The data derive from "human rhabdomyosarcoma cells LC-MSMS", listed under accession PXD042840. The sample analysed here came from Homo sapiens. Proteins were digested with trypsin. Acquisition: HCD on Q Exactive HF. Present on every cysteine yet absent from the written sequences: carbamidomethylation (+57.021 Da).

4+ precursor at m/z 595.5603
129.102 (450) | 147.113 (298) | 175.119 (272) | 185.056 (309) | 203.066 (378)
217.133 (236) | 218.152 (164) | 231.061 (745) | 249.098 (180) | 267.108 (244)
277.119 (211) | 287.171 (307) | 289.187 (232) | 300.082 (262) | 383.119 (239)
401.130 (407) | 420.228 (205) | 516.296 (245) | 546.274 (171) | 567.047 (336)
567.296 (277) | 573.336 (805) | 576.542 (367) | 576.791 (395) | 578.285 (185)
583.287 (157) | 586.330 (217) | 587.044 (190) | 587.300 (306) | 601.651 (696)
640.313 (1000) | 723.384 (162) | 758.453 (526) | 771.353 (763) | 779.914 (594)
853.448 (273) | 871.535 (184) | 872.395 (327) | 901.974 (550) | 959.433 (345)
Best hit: NPVEHPFGGGNHQHIGKPSTIR (strong)
Modifications: none | Elemental formula: C104H159N35O30 | Calculated mass: 2378.1992 Da | Matched intensity: 34% | Backbone bonds with an ion: 8 of 21 | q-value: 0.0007 | Source protein: Large ribosomal subunit protein uL2 (RPL8, P62917) | Organism: Homo sapiens
Annotated peaks: 573.336: y5, 601.651: y17^3+, 779.914: y15^2+, 901.974: y17^2+, 758.453: y7, 567.047: y21^4+, 287.171: y5^2+, 567.296: y21^4+ isotope, 853.448: y16^2+, 175.119: y1, 871.535: y8